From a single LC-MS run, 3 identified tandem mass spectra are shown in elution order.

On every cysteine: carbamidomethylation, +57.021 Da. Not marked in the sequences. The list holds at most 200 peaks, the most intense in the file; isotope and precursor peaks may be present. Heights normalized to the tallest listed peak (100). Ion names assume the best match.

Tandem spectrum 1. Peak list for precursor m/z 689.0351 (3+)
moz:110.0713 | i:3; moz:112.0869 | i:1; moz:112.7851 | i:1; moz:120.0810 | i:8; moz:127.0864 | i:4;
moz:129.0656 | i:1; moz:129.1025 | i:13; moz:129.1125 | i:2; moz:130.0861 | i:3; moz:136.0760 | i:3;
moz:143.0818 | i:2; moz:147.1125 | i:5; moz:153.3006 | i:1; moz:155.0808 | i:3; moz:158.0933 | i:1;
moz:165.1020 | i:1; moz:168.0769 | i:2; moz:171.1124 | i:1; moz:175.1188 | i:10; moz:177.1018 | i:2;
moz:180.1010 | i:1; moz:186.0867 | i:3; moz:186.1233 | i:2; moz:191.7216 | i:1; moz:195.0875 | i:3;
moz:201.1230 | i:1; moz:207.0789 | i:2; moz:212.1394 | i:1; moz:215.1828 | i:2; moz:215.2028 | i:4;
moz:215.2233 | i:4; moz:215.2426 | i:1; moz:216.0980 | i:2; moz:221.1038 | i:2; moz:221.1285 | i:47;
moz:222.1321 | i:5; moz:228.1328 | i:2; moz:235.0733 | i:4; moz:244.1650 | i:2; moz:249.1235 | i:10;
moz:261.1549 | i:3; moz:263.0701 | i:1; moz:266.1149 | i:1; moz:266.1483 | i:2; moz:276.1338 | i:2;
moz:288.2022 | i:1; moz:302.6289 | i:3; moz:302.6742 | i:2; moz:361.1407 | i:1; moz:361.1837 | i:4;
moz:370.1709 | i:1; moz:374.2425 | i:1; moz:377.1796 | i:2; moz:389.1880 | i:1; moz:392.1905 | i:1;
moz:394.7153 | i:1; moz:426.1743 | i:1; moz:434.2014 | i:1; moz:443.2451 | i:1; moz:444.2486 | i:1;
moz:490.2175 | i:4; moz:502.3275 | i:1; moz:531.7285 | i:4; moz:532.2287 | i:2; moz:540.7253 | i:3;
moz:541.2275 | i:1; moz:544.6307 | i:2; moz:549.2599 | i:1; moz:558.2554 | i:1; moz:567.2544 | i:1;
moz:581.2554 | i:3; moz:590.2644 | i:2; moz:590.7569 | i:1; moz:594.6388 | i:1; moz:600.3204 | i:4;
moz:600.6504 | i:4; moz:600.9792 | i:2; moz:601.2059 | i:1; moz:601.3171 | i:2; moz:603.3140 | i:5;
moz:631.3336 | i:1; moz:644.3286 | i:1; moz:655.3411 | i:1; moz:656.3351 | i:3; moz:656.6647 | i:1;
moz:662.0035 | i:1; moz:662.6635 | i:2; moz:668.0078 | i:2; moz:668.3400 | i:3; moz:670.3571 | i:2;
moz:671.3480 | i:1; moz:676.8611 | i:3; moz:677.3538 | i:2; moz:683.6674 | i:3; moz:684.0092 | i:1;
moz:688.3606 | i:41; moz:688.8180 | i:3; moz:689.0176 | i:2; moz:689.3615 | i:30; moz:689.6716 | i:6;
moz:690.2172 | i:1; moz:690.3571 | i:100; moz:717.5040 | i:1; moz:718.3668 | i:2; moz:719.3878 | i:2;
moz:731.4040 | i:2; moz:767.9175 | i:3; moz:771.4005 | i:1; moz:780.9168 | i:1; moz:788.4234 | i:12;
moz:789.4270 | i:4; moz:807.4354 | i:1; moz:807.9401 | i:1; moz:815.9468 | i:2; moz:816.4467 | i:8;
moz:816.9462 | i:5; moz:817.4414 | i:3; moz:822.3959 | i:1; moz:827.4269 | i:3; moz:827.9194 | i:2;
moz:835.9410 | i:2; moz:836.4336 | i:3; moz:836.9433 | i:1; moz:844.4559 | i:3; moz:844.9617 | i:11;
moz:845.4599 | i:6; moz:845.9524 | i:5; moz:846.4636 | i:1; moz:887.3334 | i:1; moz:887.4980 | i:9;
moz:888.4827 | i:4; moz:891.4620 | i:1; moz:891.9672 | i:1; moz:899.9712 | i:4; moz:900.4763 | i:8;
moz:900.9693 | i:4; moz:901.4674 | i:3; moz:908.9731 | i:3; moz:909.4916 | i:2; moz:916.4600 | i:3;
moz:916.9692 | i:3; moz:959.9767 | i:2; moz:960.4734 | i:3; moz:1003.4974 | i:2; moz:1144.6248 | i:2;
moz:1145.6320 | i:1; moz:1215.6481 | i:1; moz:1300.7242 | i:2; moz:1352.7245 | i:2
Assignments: 147.1125 y1, 261.1549 y2, 374.2425 y3, 502.3275 y4, 1300.7242 y11, 719.3878 y12++, 767.9175 y13++, 816.4467 y14++, 844.9617 y15++, 908.9731 y16++, 249.1235 b2, 377.1796 b3, 434.2014 b4, 822.3959 b8, 959.9767 b17++, 129.1025 y1-H2O, 130.0861 y1-NH3, 443.2451 y7-NH3++, 807.4354 y14-H2O++, 835.9410 y15-H2O++, 836.4336 y15-NH3++, 899.9712 y16-H2O++, 900.4763 y16-NH3++, 221.1285 a2, 110.0713 imm. H, 112.0869 imm. R-NH3, 120.0810 imm. F, 129.1125 imm. R, 222.1321 a2 13C, 807.9401 y14-H2O++ 13C, 816.9462 y14++ 13C, 817.4414 y14++ 13C2, 845.4599 y15++ 13C, 960.4734 b17++ 13C
Possible peptides:
* TFQGPPHGIQ(+0.98)VERDKLNK (85%)
Intensity explained: 29%
Backbone bonds with an ion: 11 of 17
Precursor neutral mass: 2064.083 Da

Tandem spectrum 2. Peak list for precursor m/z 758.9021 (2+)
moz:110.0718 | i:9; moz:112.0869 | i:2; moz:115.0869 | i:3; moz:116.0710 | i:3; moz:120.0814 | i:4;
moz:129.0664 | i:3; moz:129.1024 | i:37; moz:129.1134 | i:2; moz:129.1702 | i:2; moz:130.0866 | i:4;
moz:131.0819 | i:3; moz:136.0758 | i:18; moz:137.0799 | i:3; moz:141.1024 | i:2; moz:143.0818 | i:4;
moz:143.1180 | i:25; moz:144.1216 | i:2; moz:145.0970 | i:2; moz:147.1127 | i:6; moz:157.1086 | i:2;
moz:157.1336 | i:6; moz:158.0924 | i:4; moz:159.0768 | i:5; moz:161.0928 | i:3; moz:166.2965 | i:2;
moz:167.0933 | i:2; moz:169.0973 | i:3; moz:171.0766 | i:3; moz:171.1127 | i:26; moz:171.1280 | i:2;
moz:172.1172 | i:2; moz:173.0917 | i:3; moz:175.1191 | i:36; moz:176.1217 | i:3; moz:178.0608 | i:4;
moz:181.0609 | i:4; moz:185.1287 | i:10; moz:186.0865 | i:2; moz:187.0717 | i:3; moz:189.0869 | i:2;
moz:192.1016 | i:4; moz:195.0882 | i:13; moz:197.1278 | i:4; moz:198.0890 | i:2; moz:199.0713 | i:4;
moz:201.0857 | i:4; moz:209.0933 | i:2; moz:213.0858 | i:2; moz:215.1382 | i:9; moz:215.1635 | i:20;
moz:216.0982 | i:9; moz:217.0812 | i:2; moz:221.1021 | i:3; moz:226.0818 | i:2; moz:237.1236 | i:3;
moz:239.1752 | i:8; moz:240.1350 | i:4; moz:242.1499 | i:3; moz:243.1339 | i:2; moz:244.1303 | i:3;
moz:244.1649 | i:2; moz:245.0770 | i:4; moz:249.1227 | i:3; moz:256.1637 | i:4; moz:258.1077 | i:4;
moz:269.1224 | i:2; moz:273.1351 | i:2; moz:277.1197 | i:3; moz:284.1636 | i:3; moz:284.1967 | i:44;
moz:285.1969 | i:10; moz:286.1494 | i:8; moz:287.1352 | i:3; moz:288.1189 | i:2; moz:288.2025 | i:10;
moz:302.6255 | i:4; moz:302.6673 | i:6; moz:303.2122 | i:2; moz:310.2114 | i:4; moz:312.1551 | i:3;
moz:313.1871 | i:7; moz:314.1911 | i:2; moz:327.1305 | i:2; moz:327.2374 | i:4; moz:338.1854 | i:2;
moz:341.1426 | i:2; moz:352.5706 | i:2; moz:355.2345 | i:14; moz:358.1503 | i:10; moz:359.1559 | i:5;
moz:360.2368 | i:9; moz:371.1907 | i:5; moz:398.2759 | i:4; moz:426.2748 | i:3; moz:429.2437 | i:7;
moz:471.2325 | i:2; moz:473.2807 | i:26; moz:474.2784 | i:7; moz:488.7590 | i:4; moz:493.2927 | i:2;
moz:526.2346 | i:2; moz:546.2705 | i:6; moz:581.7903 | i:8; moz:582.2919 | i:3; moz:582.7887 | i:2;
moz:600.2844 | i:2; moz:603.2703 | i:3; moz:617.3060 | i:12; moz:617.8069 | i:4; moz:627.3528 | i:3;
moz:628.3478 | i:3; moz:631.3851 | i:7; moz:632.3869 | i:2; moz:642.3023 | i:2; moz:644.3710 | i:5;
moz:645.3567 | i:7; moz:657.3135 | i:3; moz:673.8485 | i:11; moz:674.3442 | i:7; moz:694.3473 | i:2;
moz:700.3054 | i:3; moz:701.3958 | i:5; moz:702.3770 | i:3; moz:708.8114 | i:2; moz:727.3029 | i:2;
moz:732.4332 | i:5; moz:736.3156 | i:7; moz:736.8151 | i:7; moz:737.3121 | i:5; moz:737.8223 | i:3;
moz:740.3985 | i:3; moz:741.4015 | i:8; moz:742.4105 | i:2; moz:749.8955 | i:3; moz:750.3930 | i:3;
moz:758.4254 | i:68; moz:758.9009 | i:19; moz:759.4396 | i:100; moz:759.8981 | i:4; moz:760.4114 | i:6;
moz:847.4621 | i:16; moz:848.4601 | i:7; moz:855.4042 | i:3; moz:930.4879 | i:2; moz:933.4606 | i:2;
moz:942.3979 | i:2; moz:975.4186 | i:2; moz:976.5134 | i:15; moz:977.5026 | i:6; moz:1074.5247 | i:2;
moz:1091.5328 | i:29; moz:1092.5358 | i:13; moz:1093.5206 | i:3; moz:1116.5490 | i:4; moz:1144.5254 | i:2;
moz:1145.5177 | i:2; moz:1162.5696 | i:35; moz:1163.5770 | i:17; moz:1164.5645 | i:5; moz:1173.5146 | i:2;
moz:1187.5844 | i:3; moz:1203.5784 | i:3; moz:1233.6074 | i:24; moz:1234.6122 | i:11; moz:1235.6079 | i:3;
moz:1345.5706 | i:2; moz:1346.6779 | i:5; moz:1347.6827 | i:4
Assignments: 175.1191 y1, 303.2122 y2, 360.2368 y3, 631.3851 y6, 732.4332 y7, 847.4621 y8, 976.5134 y9, 488.7590 y9++, 1091.5328 y10, 546.2705 y10++, 1162.5696 y11, 581.7903 y11++, 1233.6074 y12, 617.3060 y12++, 673.8485 y13++, 171.1127 b2, 284.1967 b3, 355.2345 b4, 426.2748 b5, 157.1086 y1-H2O, 158.0924 y1-NH3, 143.1180 a2, 327.2374 a4, 398.2759 a5, 749.8955 p-H2O++, 750.3930 p-NH3++, 758.9009 p++, 115.0869 int. AA-CO, 131.0819 int. TG-CO, 143.0818 int. AA, 157.1336 int. LA-CO, 159.0768 int. TG, 185.1287 int. LA, 187.0717 int. AD, 189.0869 int. S(+27.99)T-CO, 197.1278 int. TI-H2O, 199.0713 int. S(+27.99)T-H2O, 215.1382 int. TI, 217.0812 int. S(+27.99)T, 245.0770 int. DE, 256.1637 int. LAA, 258.1077 int. AAD, 371.1907 int. LAAD, 112.0869 imm. R-NH3, 129.1134 imm. R, 144.1216 a2 13C, 172.1172 b2 13C, 176.1217 y1 13C, 285.1969 b3 13C, 582.2919 y11++ 13C, 582.7887 y11++ 13C2, 617.8069 y12++ 13C, 632.3869 y6 13C, 674.3442 y13++ 13C, 848.4601 y8 13C, 1092.5358 y10 13C, 1163.5770 y11 13C, 1234.6122 y12 13C, 1235.6079 y12 13C2
Possible peptides:
* GILAADES(+27.99)TGTIGKR (90%)
Intensity explained: 45%
Backbone bonds with an ion: 11 of 14
Precursor neutral mass: 1515.790 Da

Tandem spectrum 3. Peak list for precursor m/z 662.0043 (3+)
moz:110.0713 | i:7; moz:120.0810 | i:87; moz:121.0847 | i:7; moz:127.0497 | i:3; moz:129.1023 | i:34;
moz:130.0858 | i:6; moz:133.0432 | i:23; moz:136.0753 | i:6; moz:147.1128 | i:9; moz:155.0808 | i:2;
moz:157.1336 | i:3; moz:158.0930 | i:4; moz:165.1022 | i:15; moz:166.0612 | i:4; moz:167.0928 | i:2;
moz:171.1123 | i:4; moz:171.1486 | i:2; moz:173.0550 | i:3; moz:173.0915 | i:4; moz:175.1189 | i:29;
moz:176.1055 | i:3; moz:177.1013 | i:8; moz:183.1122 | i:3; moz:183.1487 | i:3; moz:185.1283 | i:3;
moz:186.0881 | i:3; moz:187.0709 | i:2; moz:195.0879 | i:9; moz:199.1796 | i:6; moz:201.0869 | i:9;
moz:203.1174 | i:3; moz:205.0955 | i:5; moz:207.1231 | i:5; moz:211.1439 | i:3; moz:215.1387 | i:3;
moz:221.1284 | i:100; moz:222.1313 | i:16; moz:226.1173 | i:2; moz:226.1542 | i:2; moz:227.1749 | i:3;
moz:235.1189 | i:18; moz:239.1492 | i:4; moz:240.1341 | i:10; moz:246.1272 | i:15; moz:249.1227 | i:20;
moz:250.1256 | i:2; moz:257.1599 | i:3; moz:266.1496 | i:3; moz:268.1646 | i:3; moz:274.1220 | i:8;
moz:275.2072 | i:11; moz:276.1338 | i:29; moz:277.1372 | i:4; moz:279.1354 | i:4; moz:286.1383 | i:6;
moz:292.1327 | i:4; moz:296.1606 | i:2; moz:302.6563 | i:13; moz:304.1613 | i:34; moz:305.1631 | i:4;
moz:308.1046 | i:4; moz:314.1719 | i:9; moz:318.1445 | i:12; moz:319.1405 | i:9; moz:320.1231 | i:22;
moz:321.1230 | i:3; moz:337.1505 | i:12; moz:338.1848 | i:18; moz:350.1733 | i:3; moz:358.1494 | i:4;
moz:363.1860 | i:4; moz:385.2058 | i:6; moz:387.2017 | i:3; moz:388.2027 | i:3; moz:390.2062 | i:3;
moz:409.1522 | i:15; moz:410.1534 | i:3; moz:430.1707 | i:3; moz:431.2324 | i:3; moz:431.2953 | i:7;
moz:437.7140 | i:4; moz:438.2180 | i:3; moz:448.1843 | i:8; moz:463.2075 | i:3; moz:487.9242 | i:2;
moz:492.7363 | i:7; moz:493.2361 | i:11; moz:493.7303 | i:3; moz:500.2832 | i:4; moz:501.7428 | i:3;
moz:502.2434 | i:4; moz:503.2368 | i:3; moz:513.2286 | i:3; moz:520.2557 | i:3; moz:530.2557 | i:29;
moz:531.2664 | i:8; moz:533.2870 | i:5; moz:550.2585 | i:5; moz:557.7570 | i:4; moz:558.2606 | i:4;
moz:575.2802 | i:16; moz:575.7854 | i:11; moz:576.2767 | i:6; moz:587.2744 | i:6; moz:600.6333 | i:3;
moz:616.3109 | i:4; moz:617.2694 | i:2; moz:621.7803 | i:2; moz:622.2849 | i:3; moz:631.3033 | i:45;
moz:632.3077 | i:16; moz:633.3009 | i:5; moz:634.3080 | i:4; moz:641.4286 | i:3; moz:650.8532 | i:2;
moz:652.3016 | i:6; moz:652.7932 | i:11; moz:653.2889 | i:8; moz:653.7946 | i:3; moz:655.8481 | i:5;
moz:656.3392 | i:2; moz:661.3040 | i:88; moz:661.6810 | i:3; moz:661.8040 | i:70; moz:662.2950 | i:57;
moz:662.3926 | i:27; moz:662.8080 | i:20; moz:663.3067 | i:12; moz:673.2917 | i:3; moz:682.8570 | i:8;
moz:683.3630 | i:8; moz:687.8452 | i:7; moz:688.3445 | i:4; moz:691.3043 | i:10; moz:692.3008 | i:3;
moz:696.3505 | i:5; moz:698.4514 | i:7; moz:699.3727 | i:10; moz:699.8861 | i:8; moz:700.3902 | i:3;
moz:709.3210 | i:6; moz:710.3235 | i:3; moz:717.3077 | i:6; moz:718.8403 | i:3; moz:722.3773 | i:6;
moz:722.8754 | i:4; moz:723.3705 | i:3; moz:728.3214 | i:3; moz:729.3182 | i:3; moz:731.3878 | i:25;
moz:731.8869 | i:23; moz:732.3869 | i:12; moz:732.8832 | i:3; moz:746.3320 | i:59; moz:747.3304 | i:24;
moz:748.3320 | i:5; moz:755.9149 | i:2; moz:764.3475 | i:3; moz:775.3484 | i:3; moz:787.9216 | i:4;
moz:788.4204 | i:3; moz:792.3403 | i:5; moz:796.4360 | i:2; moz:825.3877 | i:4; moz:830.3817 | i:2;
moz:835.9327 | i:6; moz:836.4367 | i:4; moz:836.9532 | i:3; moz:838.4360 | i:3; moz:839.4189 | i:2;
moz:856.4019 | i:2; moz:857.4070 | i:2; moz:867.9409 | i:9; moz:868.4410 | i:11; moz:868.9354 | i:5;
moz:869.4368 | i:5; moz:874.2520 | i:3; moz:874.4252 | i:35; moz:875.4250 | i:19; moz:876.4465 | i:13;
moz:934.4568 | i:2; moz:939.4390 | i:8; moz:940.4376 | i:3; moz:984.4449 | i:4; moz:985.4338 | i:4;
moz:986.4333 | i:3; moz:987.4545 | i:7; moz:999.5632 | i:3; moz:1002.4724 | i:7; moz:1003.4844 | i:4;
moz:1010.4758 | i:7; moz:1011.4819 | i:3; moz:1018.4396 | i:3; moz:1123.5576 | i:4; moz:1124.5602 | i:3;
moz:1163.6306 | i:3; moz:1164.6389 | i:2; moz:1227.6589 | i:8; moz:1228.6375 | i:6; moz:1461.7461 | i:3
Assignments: 147.1128 y1, 275.2072 y2, 431.2953 y4, 641.4286 y6, 698.4514 y7, 999.5632 y10, 500.2832 y10++, 1227.6589 y14, 682.8570 y15++, 1461.7461 y16, 731.3878 y16++, 787.9216 y17++, 867.9409 y18++, 249.1227 b2, 409.1522 b3, 984.4449 b10, 129.1023 y1-H2O, 130.0858 y1-NH3, 650.8532 y15-CH4SO++, 221.1284 a2, 268.1646 int. GPI, 110.0713 imm. H, 120.0810 imm. F, 133.0432 imm. C(cam), 121.0847 imm. F 13C, 222.1313 a2 13C, 250.1256 b2 13C, 410.1534 b3 13C, 683.3630 y15++ 13C, 731.8869 y16++ 13C, 732.3869 y16++ 13C2, 732.8832 y16++ 13C3, 788.4204 y17++ 13C, 868.4410 y18++ 13C, 868.9354 y18++ 13C2, 869.4368 y18++ 13C3
Possible peptides:
* TFCIPHGGGGPGM(+15.99)GPIGVKK isolated at M+1 (98%)
Intensity explained: 27%
Backbone bonds with an ion: 11 of 19
Source protein: Glycine cleavage system P protein (LOC100845191, I1HQW3)
Precursor neutral mass: 1982.991 Da (M+1 peak)

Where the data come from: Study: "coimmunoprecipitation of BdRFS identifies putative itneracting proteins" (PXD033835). The sample originates from Brachypodium distachyon. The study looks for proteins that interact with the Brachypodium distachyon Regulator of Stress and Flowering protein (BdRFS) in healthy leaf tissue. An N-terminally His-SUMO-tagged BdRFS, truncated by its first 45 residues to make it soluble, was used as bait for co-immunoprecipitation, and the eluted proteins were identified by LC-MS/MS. Conditions of this sample: material: leaf; health: healthy; extract: co-immunoprecipitation eluate, in-gel trypsin digest. Enzyme: trypsin. Acquired on Q Exactive HF with HCD.